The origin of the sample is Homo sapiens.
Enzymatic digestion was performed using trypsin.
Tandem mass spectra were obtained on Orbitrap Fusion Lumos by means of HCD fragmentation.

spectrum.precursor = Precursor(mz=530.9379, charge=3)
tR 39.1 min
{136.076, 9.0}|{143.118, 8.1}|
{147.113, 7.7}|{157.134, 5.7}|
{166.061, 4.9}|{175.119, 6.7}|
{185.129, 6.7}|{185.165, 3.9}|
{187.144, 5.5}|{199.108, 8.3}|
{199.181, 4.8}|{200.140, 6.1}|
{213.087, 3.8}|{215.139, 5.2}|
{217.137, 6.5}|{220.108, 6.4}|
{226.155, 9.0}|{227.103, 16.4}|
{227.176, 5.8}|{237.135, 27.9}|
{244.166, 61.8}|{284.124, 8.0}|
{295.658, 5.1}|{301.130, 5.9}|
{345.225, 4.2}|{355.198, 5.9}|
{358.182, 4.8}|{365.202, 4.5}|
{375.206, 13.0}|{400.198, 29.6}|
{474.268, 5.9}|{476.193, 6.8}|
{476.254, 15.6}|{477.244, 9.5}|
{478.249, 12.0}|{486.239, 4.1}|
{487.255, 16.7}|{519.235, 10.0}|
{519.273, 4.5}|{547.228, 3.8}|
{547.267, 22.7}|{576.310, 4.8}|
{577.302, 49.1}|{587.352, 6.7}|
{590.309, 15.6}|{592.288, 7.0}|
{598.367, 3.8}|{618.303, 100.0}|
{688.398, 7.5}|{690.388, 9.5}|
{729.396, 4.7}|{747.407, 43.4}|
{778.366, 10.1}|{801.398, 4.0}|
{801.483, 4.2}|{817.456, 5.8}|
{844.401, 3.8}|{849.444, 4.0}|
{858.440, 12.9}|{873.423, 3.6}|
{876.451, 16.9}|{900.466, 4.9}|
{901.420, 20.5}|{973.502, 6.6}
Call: VHYFAPEGLTTMPK, probability 99%
Chemical formula: C74H111N17O20S
Error: +0.4 ppm
Explained intensity: 77%
Bond coverage: 12 of 13
Protein's organism: Homo sapiens
Observed mass: 1589.792 Da
Residues the ladder does not order: V1-H2
Peak assignments:
{136.076, 9.0} <Y immonium>|{143.118, 8.1} <?>|
{147.113, 7.7} <y1>|{157.134, 5.7} <?>|
{166.061, 4.9} <?>|{175.119, 6.7} <?>|
{185.129, 6.7} <?>|{185.165, 3.9} <?>|
{187.144, 5.5} <internal LT-CO>|{199.108, 8.3} <internal PE-CO>|
{199.181, 4.8} <?>|{200.140, 6.1} <?>|
{213.087, 3.8} <?>|{215.139, 5.2} <internal LT>|
{217.137, 6.5} <?>|{220.108, 6.4} <?>|
{226.155, 9.0} <y2-H2O>|{227.103, 16.4} <internal PE>|
{227.176, 5.8} <?>|{237.135, 27.9} <b2>|
{244.166, 61.8} <y2>|{284.124, 8.0} <internal PEG>|
{295.658, 5.1} <?>|{301.130, 5.9} <internal HY>|
{345.225, 4.2} <?>|{355.198, 5.9} <?>|
{358.182, 4.8} <b6++>|{365.202, 4.5} <y7-H2O++>|
{375.206, 13.0} <y3>|{400.198, 29.6} <b3>|
{474.268, 5.9} <?>|{476.193, 6.8} <?>|
{476.254, 15.6} <y4>|{477.244, 9.5} <?>|
{478.249, 12.0} <y9-H2O++>|{486.239, 4.1} <?>|
{487.255, 16.7} <y9++>|{519.235, 10.0} <internal HYFA>|
{519.273, 4.5} <a4>|{547.228, 3.8} <?>|
{547.267, 22.7} <b4>|{576.310, 4.8} <?>|
{577.302, 49.1} <y5>|{587.352, 6.7} <?>|
{590.309, 15.6} <a5>|{592.288, 7.0} <?>|
{598.367, 3.8} <?>|{618.303, 100.0} <b5>|
{688.398, 7.5} <?>|{690.388, 9.5} <y6>|
{729.396, 4.7} <y7-H2O>|{747.407, 43.4} <y7>|
{778.366, 10.1} <?>|{801.398, 4.0} <?>|
{801.483, 4.2} <?>|{817.456, 5.8} <?>|
{844.401, 3.8} <b7>|{849.444, 4.0} <?>|
{858.440, 12.9} <y8-H2O>|{873.423, 3.6} <a8>|
{876.451, 16.9} <y8>|{900.466, 4.9} <?>|
{901.420, 20.5} <b8>|{973.502, 6.6} <y9>